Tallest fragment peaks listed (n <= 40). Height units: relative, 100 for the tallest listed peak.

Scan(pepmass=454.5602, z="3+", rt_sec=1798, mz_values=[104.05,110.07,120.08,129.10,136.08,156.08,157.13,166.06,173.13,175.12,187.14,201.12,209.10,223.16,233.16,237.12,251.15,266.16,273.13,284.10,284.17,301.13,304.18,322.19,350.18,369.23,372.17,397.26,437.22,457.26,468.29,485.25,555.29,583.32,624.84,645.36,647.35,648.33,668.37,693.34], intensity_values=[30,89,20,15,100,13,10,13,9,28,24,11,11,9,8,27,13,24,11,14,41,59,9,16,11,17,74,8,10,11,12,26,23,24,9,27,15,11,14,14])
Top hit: YHALYMDALHK (99%)
Mods: none | Bond coverage: 7 of 10 | Measured neutral mass: 1360.659 Da | Stretches of unproven order: Y1-H2, Y5-M6, H10-K11
Interpreted peaks:
104.05: imm(M)
110.07: imm(H)
129.10: y1-H2O
136.08: imm(Y)
209.10: internal-HA
223.16: internal-LH-CO
251.15: internal-LH
266.16: y2-H2O
273.13: a2
284.17: y2
301.13: b2
322.19: internal-HAL
372.17: b3
397.26: y3
437.22: internal-DALH
457.26: a4
468.29: y4
485.25: b4
583.32: y5

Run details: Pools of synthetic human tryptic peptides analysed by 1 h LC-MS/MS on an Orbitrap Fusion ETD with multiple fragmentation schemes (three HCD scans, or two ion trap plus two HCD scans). Sample conditions: run type: standard. Fragment ions were generated by HCD. Origin: chemical peptide synthesis.